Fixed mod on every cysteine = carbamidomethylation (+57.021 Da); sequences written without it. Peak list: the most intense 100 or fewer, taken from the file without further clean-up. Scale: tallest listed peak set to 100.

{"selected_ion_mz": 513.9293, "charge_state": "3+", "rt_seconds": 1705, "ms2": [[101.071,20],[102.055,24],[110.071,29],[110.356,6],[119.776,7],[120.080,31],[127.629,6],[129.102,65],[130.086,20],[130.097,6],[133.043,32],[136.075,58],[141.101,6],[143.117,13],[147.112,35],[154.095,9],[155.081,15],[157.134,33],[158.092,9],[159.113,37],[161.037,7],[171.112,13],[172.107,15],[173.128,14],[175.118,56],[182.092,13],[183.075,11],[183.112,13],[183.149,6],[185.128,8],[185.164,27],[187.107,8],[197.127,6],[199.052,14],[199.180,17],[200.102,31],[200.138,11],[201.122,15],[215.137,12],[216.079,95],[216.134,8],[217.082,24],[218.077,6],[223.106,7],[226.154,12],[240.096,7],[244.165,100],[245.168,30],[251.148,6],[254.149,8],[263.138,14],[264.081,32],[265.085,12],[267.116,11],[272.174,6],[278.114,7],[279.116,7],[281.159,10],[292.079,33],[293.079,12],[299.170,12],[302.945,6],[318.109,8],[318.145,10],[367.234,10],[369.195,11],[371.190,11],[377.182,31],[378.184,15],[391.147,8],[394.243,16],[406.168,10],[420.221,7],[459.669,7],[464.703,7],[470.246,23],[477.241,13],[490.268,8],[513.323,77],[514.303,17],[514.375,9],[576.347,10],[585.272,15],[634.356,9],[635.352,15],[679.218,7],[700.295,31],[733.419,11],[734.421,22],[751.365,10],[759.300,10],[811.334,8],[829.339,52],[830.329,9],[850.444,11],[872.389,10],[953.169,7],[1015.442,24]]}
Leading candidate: QAVILSVEDDTGHR (confidence 99%)
Elemental formula: C64H106N20O24; Mass error: -1.8 ppm; Cleavages seen: 10 of 13; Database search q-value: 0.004; Protein's organism: Homo sapiens; Specificity: one end was not made by the enzyme
Ions assigned: a1 = 101.071, imm E = 102.055, imm H = 110.071, y1-NH3 = 158.092, a2 = 172.107, y1 = 175.118, b2-H2O = 182.092, b2-NH3 = 183.075, b2 = 200.102, b3-H2O = 281.159, b3 = 299.170, y3 = 369.195, b4-H2O = 394.243, y7-H2O^2 = 406.168, y8^2 = 464.703, y4 = 470.246, y5 = 585.272, y6 = 700.295, y7-H2O = 811.334, y7 = 829.339, y9 = 1015.442

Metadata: Sample origin: Homo sapiens. Sample conditions: strain: 293FT; material: cells; genotype: Flag-TMEM216 expression; treatment: Flag pull-down, bait TMEM216; extract: anti-Flag affinity eluate, SDS-PAGE gel band. Digestion enzyme: trypsin. Peptides were fragmented with HCD and the spectra were recorded on Q Exactive.